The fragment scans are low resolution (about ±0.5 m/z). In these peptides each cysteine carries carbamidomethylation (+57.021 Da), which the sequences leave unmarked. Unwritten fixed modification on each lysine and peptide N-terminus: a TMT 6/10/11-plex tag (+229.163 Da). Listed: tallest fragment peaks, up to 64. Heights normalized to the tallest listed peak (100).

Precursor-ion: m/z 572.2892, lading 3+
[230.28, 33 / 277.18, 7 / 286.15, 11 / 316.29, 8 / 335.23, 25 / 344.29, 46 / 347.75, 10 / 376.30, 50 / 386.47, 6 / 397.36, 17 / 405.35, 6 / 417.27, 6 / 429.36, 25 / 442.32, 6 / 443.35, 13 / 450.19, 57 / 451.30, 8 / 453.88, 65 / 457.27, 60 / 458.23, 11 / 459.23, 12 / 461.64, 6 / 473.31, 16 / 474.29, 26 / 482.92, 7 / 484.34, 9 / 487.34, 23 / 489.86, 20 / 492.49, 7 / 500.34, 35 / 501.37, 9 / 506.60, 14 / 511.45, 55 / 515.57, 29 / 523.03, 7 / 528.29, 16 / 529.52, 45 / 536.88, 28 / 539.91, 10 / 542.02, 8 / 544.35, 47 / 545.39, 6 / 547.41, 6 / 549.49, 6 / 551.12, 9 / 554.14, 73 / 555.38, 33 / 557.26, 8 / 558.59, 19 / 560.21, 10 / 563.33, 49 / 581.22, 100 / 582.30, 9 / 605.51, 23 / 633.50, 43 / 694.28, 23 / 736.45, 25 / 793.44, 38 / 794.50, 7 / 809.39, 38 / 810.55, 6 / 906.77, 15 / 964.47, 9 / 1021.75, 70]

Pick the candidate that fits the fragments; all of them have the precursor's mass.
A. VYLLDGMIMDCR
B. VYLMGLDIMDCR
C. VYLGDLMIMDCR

B fits best.

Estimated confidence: high
Identified fragments: 335.23: y2, 347.75: y5++, 405.35: y6++, 450.19: y3, 451.30: y3 13C, 453.88: b6++, 461.64: y7++, 474.29: b2-H2O, 492.49: b2, 511.45: b7++, 581.22: y4, 582.30: y4 13C, 605.51: b3, 633.50: b9++, 694.28: y5, 736.45: b4, 793.44: b5, 794.50: b5 13C, 809.39: y6, 810.55: y6 13C